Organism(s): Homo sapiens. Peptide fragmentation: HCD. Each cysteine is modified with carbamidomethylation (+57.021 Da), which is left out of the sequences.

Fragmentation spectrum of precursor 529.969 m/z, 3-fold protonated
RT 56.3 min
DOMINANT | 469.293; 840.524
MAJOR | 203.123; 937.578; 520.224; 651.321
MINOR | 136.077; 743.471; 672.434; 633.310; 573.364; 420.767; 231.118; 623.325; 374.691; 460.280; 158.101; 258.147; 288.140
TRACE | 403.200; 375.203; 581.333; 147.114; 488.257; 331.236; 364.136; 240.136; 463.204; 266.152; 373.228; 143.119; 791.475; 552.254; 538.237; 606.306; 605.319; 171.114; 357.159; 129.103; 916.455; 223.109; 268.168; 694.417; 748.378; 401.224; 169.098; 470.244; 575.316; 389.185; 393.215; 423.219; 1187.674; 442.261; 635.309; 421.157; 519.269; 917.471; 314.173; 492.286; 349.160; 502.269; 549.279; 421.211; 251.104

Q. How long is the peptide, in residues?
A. It contains 15 residues.

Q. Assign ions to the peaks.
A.
147.114  y1
331.236  y3
460.280  y4
573.364  y5
672.434  y6
743.471  y7
840.524  y8
420.767  y8++
937.578  y9
469.293  y9++
1187.674  y11
231.118  b2
288.140  b3
401.224  b4
488.257  b5
651.321  b6
748.378  b7
129.103  y1-H2O
470.244  b5-H2O
633.310  b6-H2O
203.123  a2
373.228  a4
623.325  a6
143.119  GL-CO internal
169.098  PA internal
171.114  GL internal
223.109  SY-CO internal
240.136  GLS-H2O internal
251.104  SY internal
258.147  GLS internal
266.152  PPA internal
268.168  PAV internal
314.173  IEA internal
421.211  GLSY internal
581.333  PAVIEA internal
136.077  Imm-Y

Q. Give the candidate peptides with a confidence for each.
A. {"MVGLSYPPAVIEALK": "99%"}

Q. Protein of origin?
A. Dual specificity calcium/calmodulin-dependent 3',5'-cyclic nucleotide phosphodiesterase 1C (PDE1C, Q14123), residues 150 to 164.

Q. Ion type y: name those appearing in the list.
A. y1, y3, y4, y5, y6, y7, y8, y9 and y11.

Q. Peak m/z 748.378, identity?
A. The ion at m/z 748.378 is b7, corresponding to the first 7 residues (MVGLSYP), charge 1+.

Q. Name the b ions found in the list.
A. b2, b3, b4, b5, b6 and b7.